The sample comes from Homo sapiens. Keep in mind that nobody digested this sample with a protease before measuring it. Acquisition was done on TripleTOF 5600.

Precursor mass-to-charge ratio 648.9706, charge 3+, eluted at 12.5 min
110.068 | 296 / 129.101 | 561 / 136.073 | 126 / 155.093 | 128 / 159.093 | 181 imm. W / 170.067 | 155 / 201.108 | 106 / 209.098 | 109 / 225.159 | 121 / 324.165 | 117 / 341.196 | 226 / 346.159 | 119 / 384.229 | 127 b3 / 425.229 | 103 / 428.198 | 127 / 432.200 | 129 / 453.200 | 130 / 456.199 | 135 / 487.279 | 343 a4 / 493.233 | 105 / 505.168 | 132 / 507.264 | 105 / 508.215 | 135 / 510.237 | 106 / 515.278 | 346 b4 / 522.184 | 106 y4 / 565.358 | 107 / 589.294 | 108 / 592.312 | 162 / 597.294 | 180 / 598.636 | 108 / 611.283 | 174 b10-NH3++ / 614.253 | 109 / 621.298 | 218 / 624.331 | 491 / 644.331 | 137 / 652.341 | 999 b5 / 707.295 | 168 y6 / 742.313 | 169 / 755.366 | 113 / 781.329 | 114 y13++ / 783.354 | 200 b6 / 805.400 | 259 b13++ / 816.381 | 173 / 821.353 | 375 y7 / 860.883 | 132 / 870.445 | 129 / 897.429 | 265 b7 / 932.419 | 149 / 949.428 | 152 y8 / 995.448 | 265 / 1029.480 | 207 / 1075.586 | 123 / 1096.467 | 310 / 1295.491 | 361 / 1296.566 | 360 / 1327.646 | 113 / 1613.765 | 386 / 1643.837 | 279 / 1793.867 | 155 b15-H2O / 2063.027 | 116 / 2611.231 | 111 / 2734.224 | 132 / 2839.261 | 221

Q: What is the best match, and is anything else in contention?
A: {"RLNMHMNVQNGKWDSD": 0.99}

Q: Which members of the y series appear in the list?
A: y4, y6, y7, y8 and y13.

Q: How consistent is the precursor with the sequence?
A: The calculated value is m/z 648.9650, and the resulting error is +8.7 ppm.

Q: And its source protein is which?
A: Amyloid-beta precursor protein (APP, P05067), residues 40 to 55.